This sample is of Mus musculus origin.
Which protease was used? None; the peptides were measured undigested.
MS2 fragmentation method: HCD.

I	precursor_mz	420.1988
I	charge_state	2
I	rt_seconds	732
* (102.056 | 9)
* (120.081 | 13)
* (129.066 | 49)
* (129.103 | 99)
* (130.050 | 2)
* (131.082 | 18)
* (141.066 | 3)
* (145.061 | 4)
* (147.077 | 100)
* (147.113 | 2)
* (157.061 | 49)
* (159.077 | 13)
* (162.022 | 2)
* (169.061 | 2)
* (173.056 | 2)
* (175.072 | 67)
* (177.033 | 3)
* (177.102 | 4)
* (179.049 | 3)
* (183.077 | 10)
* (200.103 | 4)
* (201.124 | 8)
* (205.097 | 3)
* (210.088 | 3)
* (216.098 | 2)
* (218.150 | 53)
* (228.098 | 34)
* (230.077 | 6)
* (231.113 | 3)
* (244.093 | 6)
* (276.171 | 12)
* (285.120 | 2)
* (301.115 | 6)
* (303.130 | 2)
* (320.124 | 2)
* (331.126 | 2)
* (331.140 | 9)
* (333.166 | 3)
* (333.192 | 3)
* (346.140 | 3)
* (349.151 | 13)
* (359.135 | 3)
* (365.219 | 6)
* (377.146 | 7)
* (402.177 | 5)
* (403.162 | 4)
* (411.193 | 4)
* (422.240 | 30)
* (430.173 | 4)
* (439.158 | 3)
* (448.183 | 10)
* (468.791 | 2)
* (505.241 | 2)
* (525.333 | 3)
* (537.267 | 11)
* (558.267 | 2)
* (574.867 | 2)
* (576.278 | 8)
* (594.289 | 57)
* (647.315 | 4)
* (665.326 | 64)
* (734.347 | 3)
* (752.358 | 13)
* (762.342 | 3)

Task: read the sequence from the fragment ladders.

For the precursor at m/z 420.1988 in charge state 2+, the neutral mass is 838.383 Da.

Series: y; read from: C-terminus; start: water plus a proton (19.018):
y2 218.150: +199.132 = tentatively A + K, order unknown
y3 365.219: +147.069 = F
y4 422.240: +57.021 = G
y5 537.267: +115.027 = D
y6 594.289: +57.022 = G
y7 665.326: +71.037 = A
y8 752.358: +87.032 = S
Spacing between the final y ion and MH+: 87.03 = S

Starting from a proton (1.007), the b series reads from the N-terminus:
b2 175.072: +174.065 = tentatively A + C, or S + S, order unknown
b? 303.130: +128.058 = tentatively Q, or A + G, order unknown

Putting the steps together: SSAGDGF<gap 199.132>. This is not a full sequence.

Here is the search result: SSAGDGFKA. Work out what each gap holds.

KA weighs 199.132, for the gap of 199.132.
Calculated mass 838.382 Da; observed 838.383 Da.

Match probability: 0.99
Ions assigned: 120.081 = imm(F); 129.066 = internal AG; 131.082 = internal SA-CO; 141.066 = internal SA-H2O; 145.061 = internal GD-CO; 147.077 = a2; 157.061 = b2-H2O; 159.077 = internal SA; 173.056 = internal GD; 175.072 = b2; 177.102 = internal GF-CO; 201.124 = y2-NH3; 205.097 = internal GF; 216.098 = internal SAG; 218.150 = y2; 228.098 = b3-H2O; 230.077 = internal GDG; 244.093 = internal AGD; 276.171 = internal FK; 285.120 = b4-H2O; 301.115 = internal AGDG; 303.130 = b4; 320.124 = internal DGF; 331.126 = internal SAGD; 333.166 = y7^2; 333.192 = internal GFK; 365.219 = y3; 377.146 = internal GDGF; 411.193 = precursor-H2O^2; 422.240 = y4; 537.267 = y5; 576.278 = y6-H2O; 594.289 = y6; 647.315 = y7-H2O; 665.326 = y7; 734.347 = y8-H2O; 752.358 = y8